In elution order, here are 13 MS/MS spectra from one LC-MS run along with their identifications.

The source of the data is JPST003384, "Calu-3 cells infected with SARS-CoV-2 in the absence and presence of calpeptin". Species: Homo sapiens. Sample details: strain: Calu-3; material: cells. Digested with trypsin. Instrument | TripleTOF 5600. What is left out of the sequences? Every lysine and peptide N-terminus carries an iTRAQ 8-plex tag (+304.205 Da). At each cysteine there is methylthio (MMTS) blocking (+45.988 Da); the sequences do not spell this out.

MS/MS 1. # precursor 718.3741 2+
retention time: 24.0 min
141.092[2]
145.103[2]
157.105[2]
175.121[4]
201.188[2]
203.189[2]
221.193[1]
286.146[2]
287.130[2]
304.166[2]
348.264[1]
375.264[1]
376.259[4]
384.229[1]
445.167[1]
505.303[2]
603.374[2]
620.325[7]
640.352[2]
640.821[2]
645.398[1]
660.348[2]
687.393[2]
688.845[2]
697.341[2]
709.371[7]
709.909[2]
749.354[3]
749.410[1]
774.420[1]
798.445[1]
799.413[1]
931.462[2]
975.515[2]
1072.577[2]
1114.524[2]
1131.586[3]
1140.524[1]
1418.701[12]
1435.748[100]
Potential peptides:
* AEDEVQRER (0.99)
Monoisotopic mass: 1434.7370 Da; Mass error: -2.3 ppm; Intensity explained: 72%; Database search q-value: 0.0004; Organism: Homo sapiens
Marked peaks: parent (1435.748); parent-H2O²⁺ (709.371); b_3 (620.325); y_1 (175.121); b_1 (376.259); b_4 (749.354); y_2 (304.166); y_7 (931.462); y_5 (687.393); y_2-H2O (286.146); y_2-NH3 (287.130); b_2 (505.303); a_1 (348.264); y_6-NH3 (799.413)

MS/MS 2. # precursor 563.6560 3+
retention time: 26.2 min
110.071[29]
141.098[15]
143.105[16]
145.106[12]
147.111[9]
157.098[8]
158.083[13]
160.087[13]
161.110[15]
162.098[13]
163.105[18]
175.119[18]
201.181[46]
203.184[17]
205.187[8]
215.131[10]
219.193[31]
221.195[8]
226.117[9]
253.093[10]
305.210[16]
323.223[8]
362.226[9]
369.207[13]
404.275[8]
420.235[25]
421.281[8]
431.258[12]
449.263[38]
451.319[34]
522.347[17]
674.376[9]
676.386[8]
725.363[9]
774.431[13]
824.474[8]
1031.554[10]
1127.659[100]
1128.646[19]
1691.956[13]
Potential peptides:
* GSPQQIDHAK (0.99)
Monoisotopic mass: 1687.9467 Da; Mass error: -0.3 ppm; Intensity explained: 25%; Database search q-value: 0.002; Organism: Homo sapiens
Marked peaks: b_2 (449.263); y_1 (451.319); immonium H (110.071); y_2 (522.347); tag ion (305.210); y_4 (774.431); b_2-H2O (431.258); b_4 (674.376); b_1 (362.226)

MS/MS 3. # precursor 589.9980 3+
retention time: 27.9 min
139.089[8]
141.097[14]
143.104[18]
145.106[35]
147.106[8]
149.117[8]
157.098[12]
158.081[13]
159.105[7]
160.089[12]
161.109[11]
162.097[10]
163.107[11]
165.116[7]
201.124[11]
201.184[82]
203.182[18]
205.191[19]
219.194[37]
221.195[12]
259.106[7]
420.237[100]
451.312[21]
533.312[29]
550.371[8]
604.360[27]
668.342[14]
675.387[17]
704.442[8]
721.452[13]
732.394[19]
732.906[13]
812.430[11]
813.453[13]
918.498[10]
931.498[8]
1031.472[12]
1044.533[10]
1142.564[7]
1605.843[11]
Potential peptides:
* DIAANEENRK (0.99)
Monoisotopic mass: 1766.9736 Da; Mass error: -0.8 ppm; Intensity explained: 32%; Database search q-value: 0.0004; Organism: Homo sapiens
Marked peaks: b_1 (420.237); b_2 (533.312); b_3 (604.360); y_1 (451.312); b_4 (675.387); y_3 (721.452); b_6 (918.498); y_3-NH3 (704.442)

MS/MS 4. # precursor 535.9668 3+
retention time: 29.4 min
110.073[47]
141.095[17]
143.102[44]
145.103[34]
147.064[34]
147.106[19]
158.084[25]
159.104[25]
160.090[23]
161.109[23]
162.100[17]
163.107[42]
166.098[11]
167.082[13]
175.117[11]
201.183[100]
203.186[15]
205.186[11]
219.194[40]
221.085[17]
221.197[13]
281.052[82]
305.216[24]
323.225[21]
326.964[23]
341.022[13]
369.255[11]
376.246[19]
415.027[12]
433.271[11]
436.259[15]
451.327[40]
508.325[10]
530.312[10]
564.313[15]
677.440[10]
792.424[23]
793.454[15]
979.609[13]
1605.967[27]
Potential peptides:
* MQVEHPEK (0.90)
Monoisotopic mass: 1604.8806 Da; Mass error: -1.3 ppm; Intensity explained: 14%; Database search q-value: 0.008; Organism: Homo sapiens
Marked peaks: immonium H (110.073); y_1 (451.327); b_4 (792.424); b_2 (564.313); b_1 (436.259)

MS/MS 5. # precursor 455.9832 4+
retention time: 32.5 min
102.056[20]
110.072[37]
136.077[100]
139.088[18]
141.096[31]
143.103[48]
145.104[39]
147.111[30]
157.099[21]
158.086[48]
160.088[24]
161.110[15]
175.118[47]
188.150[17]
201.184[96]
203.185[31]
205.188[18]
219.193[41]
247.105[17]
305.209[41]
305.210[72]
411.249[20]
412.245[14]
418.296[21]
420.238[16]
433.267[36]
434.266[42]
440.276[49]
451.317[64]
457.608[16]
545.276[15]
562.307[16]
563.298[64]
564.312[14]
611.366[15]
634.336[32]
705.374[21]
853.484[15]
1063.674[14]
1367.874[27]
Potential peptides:
* QEYDESGPSIVHR (0.90)
Monoisotopic mass: 1819.9007 Da; Mass error: +1.6 ppm; Intensity explained: 29%; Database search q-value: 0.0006
Marked peaks: immonium Y (136.077); tag ion (305.210); y_1 (175.118); immonium H (110.072); b_1 (433.267); immonium E (102.056); y_3 (411.249); b_2 (562.307); y_5 (611.366); b_2-NH3 (545.276)

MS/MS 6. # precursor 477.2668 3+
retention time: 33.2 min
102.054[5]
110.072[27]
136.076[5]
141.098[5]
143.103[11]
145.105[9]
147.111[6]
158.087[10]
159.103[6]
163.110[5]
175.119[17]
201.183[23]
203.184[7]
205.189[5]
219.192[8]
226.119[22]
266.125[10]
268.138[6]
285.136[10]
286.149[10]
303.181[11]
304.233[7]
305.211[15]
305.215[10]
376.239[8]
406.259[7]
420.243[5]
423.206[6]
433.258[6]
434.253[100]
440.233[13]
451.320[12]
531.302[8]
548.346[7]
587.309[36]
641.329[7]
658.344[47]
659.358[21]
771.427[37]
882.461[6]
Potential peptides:
* EPQLAFHQR (0.99)
Monoisotopic mass: 1428.7781 Da; Mass error: +0.4 ppm; Intensity explained: 70%; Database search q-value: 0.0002; Organism: Homo sapiens
Marked peaks: b_1 (434.253); y_5 (658.344); y_6 (771.427); y_4 (587.309); immonium H (110.072); int. PQ (226.119); b_3 (659.358); y_1 (175.119); y_3 (440.233); y_2 (303.181); tag ion (305.215); int. HQ (266.125); int. FH (285.136); y_2-NH3 (286.149); b_2 (531.302); a_1 (406.259); y_3-NH3 (423.206); y_7-NH3 (882.461); immonium E (102.054)

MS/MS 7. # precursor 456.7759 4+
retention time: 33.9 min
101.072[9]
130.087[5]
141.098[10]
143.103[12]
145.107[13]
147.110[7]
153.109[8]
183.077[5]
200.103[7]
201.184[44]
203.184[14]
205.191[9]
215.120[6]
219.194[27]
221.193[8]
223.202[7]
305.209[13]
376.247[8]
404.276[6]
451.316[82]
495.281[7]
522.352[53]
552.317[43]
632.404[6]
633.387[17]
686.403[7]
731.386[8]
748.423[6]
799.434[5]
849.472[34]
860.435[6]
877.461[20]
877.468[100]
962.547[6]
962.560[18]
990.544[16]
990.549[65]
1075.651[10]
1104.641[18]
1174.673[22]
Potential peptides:
* ASREEILAQAK (0.99)
Monoisotopic mass: 1823.0726 Da; Mass error: +1.0 ppm; Intensity explained: 63%; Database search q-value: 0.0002; Organism: Homo sapiens
Marked peaks: b_5 (877.468); y_1 (451.316); b_6 (990.549); y_2 (522.352); b_7²⁺ (552.317); a_5 (849.472); b_8 (1174.673); y_3-NH3 (633.387); tag ion (305.209); immonium Q (101.072); b_1 (376.247); b_4-NH3 (731.386); int. AQ (200.103); y_3-H2O (632.404); a_6 (962.547); b_5-NH3 (860.435); b_4 (748.423)

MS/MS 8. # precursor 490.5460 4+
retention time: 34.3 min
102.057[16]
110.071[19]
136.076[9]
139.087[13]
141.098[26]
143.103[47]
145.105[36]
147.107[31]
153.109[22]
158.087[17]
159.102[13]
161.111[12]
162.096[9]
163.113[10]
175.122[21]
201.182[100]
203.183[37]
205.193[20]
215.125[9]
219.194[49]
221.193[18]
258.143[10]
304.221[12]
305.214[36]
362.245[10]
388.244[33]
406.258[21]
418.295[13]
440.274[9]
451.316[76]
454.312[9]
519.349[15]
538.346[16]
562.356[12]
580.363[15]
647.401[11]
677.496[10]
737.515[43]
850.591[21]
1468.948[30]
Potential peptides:
* KIGLDDEEK (0.99)
Monoisotopic mass: 1958.1452 Da; Mass error: +4.9 ppm; Intensity explained: 23%; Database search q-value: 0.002; Organism: Homo sapiens
Marked peaks: y_1 (451.316); b_1 (737.515); tag ion (305.214); b_2 (850.591); y_2 (580.363); y_2-H2O (562.356); b_3²⁺ (454.312)

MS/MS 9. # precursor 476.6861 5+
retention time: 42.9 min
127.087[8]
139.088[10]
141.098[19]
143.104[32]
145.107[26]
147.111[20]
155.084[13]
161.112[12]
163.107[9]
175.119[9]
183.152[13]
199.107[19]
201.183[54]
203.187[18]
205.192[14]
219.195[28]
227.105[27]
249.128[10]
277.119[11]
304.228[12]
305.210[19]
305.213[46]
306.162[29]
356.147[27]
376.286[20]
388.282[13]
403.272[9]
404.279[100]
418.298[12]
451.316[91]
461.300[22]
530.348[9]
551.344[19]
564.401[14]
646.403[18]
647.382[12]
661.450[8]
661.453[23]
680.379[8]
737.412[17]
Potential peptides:
* VFEGPPKPEEPLK (0.99)
Monoisotopic mass: 2378.3978 Da; Mass error: -1.5 ppm; Intensity explained: 35%; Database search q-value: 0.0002; Organism: Homo sapiens
Marked peaks: b_1 (404.279); y_1 (451.316); y_3 (661.453); a_1 (376.286); tag ion (305.210); b_2 (551.344); b_4 (737.412); y_2 (564.401)

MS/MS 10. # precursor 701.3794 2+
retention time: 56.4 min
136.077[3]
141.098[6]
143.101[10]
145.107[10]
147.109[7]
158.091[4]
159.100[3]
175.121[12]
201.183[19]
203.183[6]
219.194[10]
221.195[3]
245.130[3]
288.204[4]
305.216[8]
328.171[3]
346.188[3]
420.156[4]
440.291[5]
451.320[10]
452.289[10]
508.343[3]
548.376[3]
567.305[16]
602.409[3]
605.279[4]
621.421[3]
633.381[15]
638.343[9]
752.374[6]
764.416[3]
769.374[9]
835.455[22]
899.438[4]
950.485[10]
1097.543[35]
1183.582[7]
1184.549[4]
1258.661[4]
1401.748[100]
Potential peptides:
* FDAMPFTLR (0.99)
Monoisotopic mass: 1400.7429 Da; Mass error: +1.0 ppm; Intensity explained: 30%; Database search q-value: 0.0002; Organism: Homo sapiens
Marked peaks: y_7 (835.455); b_2 (567.305); y_5 (633.381); y_1 (175.121); y_8 (950.485); b_1 (452.289); b_4 (769.374); b_3 (638.343); tag ion (305.216); y_1-NH3 (158.091); y_2 (288.204); y_6 (764.416)

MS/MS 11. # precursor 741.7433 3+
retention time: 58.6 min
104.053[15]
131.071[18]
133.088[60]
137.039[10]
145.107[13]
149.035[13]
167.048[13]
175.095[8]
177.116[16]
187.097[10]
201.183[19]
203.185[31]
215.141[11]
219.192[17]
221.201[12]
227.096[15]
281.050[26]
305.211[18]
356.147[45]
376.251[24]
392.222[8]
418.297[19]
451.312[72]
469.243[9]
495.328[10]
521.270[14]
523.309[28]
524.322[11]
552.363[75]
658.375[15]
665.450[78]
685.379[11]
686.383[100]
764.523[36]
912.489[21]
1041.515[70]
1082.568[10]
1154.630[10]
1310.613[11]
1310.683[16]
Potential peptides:
* AFYPEEISSMVLTK (0.99)
Monoisotopic mass: 2222.2118 Da; Mass error: -1.7 ppm; Intensity explained: 61%; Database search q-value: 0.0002
Marked peaks: b_3 (686.383); y_3 (665.450); y_2 (552.363); y_1 (451.312); b_6 (1041.515); int. PEE (356.147); y_4 (764.523); b_2 (523.309); b_1 (376.251); b_5 (912.489); tag ion (305.211); immonium M (104.053); a_3 (658.375); int. LT (215.141); a_2 (495.328)

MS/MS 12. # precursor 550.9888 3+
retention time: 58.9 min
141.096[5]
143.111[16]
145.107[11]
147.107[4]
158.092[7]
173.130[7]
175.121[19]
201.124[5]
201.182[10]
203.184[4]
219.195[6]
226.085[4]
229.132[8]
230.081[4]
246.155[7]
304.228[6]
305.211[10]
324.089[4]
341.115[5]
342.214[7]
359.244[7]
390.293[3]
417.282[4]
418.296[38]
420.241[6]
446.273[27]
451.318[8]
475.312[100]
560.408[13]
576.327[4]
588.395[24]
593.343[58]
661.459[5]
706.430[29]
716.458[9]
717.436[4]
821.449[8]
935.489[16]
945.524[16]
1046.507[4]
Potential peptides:
* LGLQNDLFSLAR (0.99)
Monoisotopic mass: 1649.9408 Da; Mass error: +2.3 ppm; Intensity explained: 78%; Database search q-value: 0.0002; Organism: Homo sapiens
Marked peaks: b_2 (475.312); y_5 (593.343); b_1 (418.296); y_6 (706.430); y_4 (446.273); b_3 (588.395); y_1 (175.121); b_6 (945.524); y_8 (935.489); a_3 (560.408); tag ion (305.211); b_4 (716.458); y_2-NH3 (229.132); y_7 (821.449); y_2 (246.155); y_1-NH3 (158.092); y_3 (359.244); y_3-NH3 (342.214); int. SL (201.124); y_9-NH3 (1046.507)

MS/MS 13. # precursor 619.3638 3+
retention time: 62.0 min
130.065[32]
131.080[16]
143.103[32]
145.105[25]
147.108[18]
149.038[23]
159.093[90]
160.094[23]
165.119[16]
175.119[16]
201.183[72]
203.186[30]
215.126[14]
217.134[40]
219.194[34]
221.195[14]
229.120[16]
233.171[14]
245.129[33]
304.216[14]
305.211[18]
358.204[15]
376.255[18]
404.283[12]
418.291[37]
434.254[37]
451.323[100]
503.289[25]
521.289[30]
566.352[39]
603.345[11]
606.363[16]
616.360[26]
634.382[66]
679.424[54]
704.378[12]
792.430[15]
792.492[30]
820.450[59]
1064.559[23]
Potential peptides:
* ESLWPFLIDK (0.99)
Monoisotopic mass: 1855.0705 Da; Mass error: -0.5 ppm; Intensity explained: 53%; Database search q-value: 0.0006; Organism: Homo sapiens
Marked peaks: y_1 (451.323); immonium W (159.093); b_3 (634.382); b_4 (820.450); y_3 (679.424); int. PF-CO (217.134); y_2 (566.352); b_1 (434.254); int. PF (245.129); b_2 (521.289); b_3-H2O (616.360); b_6 (1064.559); tag ion (305.211); int. ID (229.120); y_7-NH3²⁺ (603.345)